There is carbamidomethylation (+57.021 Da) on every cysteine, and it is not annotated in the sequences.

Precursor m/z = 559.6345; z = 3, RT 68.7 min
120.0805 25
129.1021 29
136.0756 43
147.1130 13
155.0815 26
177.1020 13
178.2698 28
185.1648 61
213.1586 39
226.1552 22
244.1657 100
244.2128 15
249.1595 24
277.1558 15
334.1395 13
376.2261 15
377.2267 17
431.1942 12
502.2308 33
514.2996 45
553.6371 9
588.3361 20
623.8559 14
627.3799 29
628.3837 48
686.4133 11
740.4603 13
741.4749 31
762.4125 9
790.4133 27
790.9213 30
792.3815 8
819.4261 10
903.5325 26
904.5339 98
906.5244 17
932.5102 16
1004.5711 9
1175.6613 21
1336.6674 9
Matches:
1. PGFEAPTYKDTLLPK	almost certain
Modifications: none
Theoretical neutral mass: 1675.8821 Da
Error: -0.3 ppm
Intensity explained: 43%
Bond coverage: 7 of 14
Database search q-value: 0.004
Source protein: 4-hydroxyphenylpyruvate dioxygenase (Hpd, P49429)
Matched peaks:
120.0805 25 Imm-F
129.1021 29 y1-H2O
136.0756 43 Imm-Y
147.1130 13 y1
155.0815 26 b2
177.1020 13 ?
178.2698 28 ?
185.1648 61 ?
213.1586 39 ?
226.1552 22 y2-H2O
244.1657 100 y2
244.2128 15 ?
249.1595 24 ?
277.1558 15 ?
334.1395 13 int. GFE
376.2261 15 ?
377.2267 17 ?
431.1942 12 b4
502.2308 33 b5
514.2996 45 ?
553.6371 9 parent-H2O+++
588.3361 20 y10++
623.8559 14 y11++
627.3799 29 ?
628.3837 48 ?
686.4133 11 y6
740.4603 13 ?
741.4749 31 ?
762.4125 9 ?
790.4133 27 y14++
790.9213 30 y14++ M+1
792.3815 8 ?
819.4261 10 ?
903.5325 26 ?
904.5339 98 ?
906.5244 17 ?
932.5102 16 ?
1004.5711 9 ?
1175.6613 21 y10
1336.6674 9 ?

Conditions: This one is from Mus musculus. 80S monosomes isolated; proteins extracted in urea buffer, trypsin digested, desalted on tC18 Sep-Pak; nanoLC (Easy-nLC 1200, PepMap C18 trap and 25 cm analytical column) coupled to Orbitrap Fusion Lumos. Sample details: material: liver; time: adult; extract: 80S ribosome (monosome) proteins. The peptides come from proteins digested with trypsin. Peptides were fragmented with HCD and the spectra were recorded on Orbitrap Fusion Lumos.